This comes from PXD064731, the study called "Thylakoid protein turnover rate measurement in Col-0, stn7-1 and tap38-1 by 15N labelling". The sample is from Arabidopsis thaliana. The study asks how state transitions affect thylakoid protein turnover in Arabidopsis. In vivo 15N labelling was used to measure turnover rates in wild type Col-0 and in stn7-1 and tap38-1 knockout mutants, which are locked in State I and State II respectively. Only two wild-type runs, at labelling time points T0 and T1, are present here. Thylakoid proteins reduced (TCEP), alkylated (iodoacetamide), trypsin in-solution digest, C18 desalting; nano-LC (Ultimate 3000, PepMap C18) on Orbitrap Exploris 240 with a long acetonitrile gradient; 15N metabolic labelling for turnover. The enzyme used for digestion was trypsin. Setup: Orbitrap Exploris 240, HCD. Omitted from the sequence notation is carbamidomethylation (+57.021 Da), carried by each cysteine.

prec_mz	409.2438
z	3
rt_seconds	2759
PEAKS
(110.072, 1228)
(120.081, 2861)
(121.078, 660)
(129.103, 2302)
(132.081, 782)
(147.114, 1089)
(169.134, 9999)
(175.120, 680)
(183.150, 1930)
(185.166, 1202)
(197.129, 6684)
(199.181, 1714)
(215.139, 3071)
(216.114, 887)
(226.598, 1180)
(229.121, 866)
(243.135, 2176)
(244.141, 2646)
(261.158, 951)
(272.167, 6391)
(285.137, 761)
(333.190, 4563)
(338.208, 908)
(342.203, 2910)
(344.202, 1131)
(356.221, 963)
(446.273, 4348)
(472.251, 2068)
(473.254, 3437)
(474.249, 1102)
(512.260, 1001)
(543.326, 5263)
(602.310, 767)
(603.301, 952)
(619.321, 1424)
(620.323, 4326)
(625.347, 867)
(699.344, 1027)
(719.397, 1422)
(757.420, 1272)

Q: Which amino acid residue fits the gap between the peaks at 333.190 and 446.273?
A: The separation is 113.083, consistent with leucine or isoleucine (L/I) at residue mass 113.084.

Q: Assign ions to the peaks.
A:
175.120	y1 +R
333.190	y3 +AS
446.273	y4 +L
543.326	y5 +P
272.167	y5 2+
757.420	y7 +DV
243.135	b2 +EI
356.221	b3 +I
244.141	y2-H2O
338.208	b3-H2O
215.139	a2
342.203	internal IID

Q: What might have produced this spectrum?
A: EIIIDVPLASR
Confidence: 0.99

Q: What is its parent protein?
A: Photosystem I reaction center subunit III, chloroplastic (PSAF, Q9SHE8), residues 185 to 195; number of other genes with the same peptide: 1.

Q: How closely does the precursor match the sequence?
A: Referenced to the computed m/z of 409.2432, the error is +1.5 ppm.

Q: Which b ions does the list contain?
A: b2 and b3.